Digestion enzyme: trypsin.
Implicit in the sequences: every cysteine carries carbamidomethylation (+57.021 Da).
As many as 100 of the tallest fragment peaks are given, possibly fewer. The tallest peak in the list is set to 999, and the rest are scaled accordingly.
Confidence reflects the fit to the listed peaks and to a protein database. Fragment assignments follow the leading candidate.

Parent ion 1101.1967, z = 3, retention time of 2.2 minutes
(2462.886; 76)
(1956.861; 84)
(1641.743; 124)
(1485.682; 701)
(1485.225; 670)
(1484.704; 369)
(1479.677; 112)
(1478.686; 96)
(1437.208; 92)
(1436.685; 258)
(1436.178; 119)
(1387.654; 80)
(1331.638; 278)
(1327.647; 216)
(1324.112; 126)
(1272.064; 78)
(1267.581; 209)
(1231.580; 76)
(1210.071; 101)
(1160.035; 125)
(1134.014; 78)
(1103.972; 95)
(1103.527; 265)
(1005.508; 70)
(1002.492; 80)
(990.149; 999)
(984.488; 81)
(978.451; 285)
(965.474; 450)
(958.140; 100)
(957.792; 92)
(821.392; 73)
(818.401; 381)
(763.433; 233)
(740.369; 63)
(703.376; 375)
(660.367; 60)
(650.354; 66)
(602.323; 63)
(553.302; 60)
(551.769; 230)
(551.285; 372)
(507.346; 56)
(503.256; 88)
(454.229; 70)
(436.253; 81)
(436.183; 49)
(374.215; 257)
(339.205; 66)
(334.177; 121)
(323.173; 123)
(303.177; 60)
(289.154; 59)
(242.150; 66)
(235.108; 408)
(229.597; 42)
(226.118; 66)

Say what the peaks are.
235.108 is b2, 303.177 is y3, 323.173 is internal PPQ, 334.177 is b3, 339.205 is internal PQL, 374.215 is y4, 436.253 is internal PPQL, 454.229 is internal PQLD, 503.256 is y5, 551.285 is internal PPQLD, 551.769 is y10(2+), 602.323 is y6, 650.354 is internal PPQLDV, 703.376 is y7, 818.401 is y8, 821.392 is y14(2+), 965.474 is y9, 978.451 is y18(2+), 1160.035 is y21(2+), 1331.638 is y12, 1387.654 is y25(2+), 1436.178 is y26(2+), 1436.685 is y26(2+) iso1, 1478.686 is y13, 1479.677 is y13 iso1, 1484.704 is y27(2+), 1641.743 is y14

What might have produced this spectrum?
SFVPPQLDVLSYGGAEYFTQHFDTVEAGAR [99%]

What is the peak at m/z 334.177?
You are looking at b3 at m/z 334.177, which corresponds to the first 3 residues (SFV), charge 1+.

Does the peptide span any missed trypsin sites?
The peptide contains none.